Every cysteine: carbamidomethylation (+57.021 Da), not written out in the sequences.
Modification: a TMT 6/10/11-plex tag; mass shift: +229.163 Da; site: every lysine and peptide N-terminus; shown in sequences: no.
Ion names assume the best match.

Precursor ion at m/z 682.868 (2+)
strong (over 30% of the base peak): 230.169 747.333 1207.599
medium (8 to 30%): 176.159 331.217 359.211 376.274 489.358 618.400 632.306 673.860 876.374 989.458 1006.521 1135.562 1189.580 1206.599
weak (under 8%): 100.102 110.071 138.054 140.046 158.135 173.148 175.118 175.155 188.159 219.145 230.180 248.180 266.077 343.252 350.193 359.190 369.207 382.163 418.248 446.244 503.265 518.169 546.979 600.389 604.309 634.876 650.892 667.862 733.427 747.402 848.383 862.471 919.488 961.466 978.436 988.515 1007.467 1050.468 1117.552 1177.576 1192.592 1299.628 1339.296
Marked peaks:
ion	m/z
y1+ +K	376.274
y2+ +L	489.358
y3+ +E	618.400
y4+ +D	733.427
y5+ +E	862.471
y6+ +G	919.488
y7+ +S	1006.521
b1+ +E	359.211
b2+ +S	446.244
b3+ +G	503.265
b4+ +E	632.306
b5+ +D	747.333
b6+ +E	876.374
b7+ +L	989.458
y3-H2O+	600.389
y7-H2O+	988.515
a1+	331.217
a2+	418.248
a4+	604.309
a6+	848.383
a7+	961.466
precursor-H2O++	673.860
cleaved tag	230.169
Suggested sequence: ESGEDELK
Assignment confidence: 0.99
Alternative assignments: none
Mods: only the fixed ones
Elemental formula: C52[13C]8H99N11[15N]2O22
Calculated monoisotopic mass: 1363.7237 Da
Matched intensity: 58%
Bond coverage: 7 of 7
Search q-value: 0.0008
Organism: Nematostella vectensis
Precursor neutral mass: 1363.721 Da

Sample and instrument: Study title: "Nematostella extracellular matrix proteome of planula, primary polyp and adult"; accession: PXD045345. Sample: Nematostella vectensis. The sample: material: decellularized mesoglea (extracellular matrix). Digestion enzyme: trypsin. Measured on Q Exactive.